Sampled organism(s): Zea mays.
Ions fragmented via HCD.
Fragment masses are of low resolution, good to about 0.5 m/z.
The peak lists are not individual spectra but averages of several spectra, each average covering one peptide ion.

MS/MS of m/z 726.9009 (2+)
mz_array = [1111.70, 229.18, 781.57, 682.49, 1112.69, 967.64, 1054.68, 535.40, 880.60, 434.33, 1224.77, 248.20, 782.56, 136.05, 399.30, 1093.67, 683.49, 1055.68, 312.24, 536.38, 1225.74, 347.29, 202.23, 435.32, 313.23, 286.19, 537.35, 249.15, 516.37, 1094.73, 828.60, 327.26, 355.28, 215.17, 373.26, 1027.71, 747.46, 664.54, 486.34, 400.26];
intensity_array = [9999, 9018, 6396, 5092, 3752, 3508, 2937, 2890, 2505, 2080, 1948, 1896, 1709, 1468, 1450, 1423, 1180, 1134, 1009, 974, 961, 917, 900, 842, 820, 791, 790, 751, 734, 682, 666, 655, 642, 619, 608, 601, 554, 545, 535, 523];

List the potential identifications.
#1 DLLGSSVVFTSVTK | 0.99

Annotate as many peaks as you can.
y_2 248.20
y_3 347.29
y_4 434.33
y_5 535.40
y_6 682.49
y_7 781.57
y_8 880.60
y_9 967.64
y_10 1054.68
y_11 1111.70
y_12 1224.77
b_2 229.18
b_4 399.30
b_5 486.34
y_6-18 664.54
y_11-18 1093.67
b_4 isotope 400.26
y_4 isotope 435.32
y_5 isotope 536.38
y_6 isotope 683.49
y_7 isotope 782.56
y_10 isotope 1055.68
y_11 isotope 1112.69
y_12 isotope 1225.74